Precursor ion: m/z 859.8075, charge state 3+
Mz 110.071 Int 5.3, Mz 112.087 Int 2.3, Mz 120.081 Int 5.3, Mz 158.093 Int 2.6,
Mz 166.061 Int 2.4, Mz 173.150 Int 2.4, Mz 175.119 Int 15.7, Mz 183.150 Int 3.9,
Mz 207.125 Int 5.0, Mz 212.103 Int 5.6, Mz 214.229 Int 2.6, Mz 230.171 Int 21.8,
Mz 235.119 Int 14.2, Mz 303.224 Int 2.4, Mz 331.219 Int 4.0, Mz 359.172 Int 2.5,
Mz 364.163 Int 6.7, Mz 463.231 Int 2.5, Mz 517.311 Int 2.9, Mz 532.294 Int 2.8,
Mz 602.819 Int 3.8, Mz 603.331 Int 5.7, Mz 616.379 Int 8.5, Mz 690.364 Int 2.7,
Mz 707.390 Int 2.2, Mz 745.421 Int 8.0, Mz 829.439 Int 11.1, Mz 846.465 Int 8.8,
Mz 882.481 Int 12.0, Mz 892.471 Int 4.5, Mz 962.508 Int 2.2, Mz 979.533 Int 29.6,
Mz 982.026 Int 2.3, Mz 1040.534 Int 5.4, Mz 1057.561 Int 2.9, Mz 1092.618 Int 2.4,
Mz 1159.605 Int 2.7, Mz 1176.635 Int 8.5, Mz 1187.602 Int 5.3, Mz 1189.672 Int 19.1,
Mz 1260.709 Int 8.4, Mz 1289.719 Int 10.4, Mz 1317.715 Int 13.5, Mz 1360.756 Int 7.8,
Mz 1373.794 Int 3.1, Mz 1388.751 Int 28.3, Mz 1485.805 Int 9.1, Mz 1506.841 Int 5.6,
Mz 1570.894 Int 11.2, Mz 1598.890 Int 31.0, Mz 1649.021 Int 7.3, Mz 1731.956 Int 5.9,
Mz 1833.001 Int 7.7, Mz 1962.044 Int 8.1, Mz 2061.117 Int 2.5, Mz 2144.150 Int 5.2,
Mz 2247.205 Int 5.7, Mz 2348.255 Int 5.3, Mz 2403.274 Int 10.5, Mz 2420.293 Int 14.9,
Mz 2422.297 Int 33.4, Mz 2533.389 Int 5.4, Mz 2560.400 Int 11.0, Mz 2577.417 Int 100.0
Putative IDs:
* (tmt)-TSNASRPNFLAPLPHEVTQLR - confident, 99%
Calculated mass: 2576.4026 Da | Mass error: -0.8 ppm | Share of listed intensity explained: 80% | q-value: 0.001 | Residues the ladder does not order: S2-N3, P7-N8, T18-L20
Annotation:
ion	m/z
immonium H	110.071
immonium R-NH3	112.087
immonium F	120.081
y1-NH3	158.093
y1	175.119
PH-CO internal	207.125
PN internal	212.103
whole tag	230.171
PH internal	235.119
a1	303.224
b1	331.219
PNF internal	359.172
PHE internal	364.163
PHEV internal	463.231
y4	517.311
b3	532.294
b9++	602.819
b4	603.331
y5	616.379
b5	690.364
y6	745.421
b6-NH3	829.439
b6	846.465
y7	882.481
y8-NH3	962.508
y8	979.533
b8-NH3	1040.534
b8	1057.561
y9	1092.618
b9-NH3	1187.602
y10	1189.672
y11	1260.709
a10	1289.719
b10	1317.715
a11	1360.756
y12	1373.794
b11	1388.751
b12	1485.805
a13	1570.894
b13	1598.890
y15	1731.956
b15	1833.001
b16	1962.044
b17	2061.117
b18-H2O	2144.150
y20	2247.205
precursor	2577.417

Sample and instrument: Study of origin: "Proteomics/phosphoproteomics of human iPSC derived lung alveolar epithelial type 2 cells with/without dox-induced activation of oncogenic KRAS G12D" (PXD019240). Material from Homo sapiens was analysed. Sample details: strain: iPSC line with NKX2-1 GFP and SFTPC tdTomato reporters; material: iPSC-derived alveolar epithelial type 2 cells; genotype: doxycycline-inducible KRAS G12D in AAVS1; extract: whole proteome; tmt mix: doxycycline vs vehicle. The enzyme used for digestion was trypsin. MS instrument: Q Exactive HF-X. Where isotope peaks gave a fragment's charge, it was converted to its singly charged m/z.